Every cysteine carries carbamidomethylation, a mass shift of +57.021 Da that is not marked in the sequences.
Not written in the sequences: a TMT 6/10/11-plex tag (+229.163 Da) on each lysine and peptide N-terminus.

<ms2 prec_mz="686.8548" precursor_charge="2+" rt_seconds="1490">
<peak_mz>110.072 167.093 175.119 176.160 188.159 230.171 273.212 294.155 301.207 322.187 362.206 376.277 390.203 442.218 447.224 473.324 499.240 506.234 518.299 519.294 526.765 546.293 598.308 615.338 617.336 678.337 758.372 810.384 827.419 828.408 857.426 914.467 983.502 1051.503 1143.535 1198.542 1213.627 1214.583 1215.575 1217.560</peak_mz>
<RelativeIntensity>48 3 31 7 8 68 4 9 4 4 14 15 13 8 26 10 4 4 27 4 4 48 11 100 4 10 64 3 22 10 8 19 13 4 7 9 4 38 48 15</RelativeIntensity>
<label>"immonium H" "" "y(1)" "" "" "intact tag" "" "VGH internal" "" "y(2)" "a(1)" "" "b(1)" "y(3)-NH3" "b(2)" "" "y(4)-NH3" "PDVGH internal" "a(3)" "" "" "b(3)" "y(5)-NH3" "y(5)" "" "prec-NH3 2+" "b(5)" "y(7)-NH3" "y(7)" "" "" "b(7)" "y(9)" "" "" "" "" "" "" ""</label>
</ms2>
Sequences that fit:
1) CGVPDVGHFR [99%]
Modified residues: only the fixed ones | Chemical formula: C57[13C]4H94N17[15N]O16S | Theoretical neutral mass: 1371.6920 Da | Precursor mass error: +2.2 ppm | Explained intensity: 73% | Bond coverage: 7 of 9 | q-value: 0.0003 | From protein: Stromelysin-1 (MMP3, P08254) | Position in protein: 92-101 | Measured neutral mass: 1371.695 Da | Order not shown by the fragments: P4-D5, V6-G7

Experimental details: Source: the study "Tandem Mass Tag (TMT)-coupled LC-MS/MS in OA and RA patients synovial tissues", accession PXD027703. Species: Homo sapiens. Experimental condition: run type: fraction series; material: synovial tissue; mixed groups: rheumatoid arthritis pools and osteoarthritis pools; extract: high pH reversed-phase peptide fraction. The proteins were cleaved with trypsin. Spectra were acquired by HCD fragmentation; the instrument was Q Exactive.